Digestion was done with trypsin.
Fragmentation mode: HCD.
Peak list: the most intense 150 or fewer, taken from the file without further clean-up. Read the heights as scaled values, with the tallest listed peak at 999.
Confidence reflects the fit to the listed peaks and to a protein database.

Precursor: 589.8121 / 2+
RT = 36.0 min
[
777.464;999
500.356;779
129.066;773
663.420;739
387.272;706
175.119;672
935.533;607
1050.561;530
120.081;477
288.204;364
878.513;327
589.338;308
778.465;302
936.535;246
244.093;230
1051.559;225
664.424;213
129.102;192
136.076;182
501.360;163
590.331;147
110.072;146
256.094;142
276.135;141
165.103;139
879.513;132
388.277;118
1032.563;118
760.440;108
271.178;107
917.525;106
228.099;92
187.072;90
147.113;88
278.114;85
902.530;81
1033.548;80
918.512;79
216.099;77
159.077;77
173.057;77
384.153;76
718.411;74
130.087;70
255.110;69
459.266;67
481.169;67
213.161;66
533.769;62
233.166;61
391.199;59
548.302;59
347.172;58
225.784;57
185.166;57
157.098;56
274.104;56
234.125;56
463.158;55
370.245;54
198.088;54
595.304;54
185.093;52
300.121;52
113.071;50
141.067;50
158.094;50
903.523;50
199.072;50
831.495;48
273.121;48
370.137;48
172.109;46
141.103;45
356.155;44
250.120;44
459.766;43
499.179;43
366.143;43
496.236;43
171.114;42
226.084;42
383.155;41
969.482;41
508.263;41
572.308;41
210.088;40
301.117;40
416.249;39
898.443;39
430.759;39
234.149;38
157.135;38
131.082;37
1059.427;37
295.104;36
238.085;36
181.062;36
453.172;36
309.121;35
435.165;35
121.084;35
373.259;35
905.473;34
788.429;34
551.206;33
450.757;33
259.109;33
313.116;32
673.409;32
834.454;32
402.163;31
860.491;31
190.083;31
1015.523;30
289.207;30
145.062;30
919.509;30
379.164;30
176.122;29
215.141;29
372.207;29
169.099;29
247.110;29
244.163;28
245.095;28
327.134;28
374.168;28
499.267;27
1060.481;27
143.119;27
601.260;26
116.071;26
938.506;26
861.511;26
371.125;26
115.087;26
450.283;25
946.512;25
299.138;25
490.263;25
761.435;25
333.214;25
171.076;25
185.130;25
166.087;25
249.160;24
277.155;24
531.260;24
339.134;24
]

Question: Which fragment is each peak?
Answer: b2 129.07, internal-GT-CO 131.08, Y immonium 136.08, internal-GT-H2O 141.07, internal-DG-CO 145.06, y1-NH3 158.09, internal-GT 159.08, internal-DG 173.06, y1 175.12, y1 isotope 176.12, internal-IV-CO 185.17, internal-AD 187.07, internal-IV 213.16, a3 216.10, b3-H2O 226.08, b3 244.09, b3 isotope 245.10, internal-YI-CO 249.16, internal-NY-CO 250.12, internal-DGT-H2O 256.09, y2-NH3 271.18, a4 273.12, internal-DGT 274.10, internal-YI 277.16, internal-NY 278.11, y2 288.20, y2 isotope 289.21, b4 301.12, y3-NH3 370.25, a5 374.17, internal-TNY 379.16, b5-H2O 384.15, y3 387.27, y3 isotope 388.28, internal-NYI 391.20, b5 402.16, y8-H2O++ 459.27, y8-H2O++ isotope 459.77, b6-NH3 499.18, y4 500.36, y4 isotope 501.36, y5 663.42, y5 isotope 664.42, y6-NH3 760.44, y6 777.46, y6 isotope 778.47, y7 878.51, y7 isotope 879.51, y8-H2O 917.53, y8-NH3 918.51, y8-NH3 isotope 919.51, y8 935.53, y8 isotope 936.54, y9 1050.56, y9 isotope 1051.56

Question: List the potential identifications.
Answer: GADGTNYIVLR - 99%

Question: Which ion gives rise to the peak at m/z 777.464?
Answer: The peak at m/z 777.464 comes from y6, that is, the last 6 residues (NYIVLR), charge 1+.